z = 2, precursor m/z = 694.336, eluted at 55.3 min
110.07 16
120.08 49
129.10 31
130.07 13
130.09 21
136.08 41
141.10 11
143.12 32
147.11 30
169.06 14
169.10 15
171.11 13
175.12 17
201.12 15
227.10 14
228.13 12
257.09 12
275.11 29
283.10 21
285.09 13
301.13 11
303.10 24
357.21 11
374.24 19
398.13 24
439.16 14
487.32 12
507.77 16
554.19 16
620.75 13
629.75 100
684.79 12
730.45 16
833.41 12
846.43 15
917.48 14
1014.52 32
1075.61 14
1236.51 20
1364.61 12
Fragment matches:
  129.10 y1-H2O
  130.09 y1-NH3
  147.11 y1
  275.11 a2
  285.09 b2-H2O
  303.10 b2
  507.77 y9^2
  846.43 y7
  917.48 y8
  1014.52 y9
What it could be:
* [Delta:H(2)C(2)]-EM[Oxidation]APAWEALAEK (confidence 40%)
* something else (confidence 60%)
Precursor neutral mass: 1386.657 Da

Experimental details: Source species: Homo sapiens. The proteins were cleaved with trypsin. Run on Orbitrap Fusion Lumos, fragmented with HCD.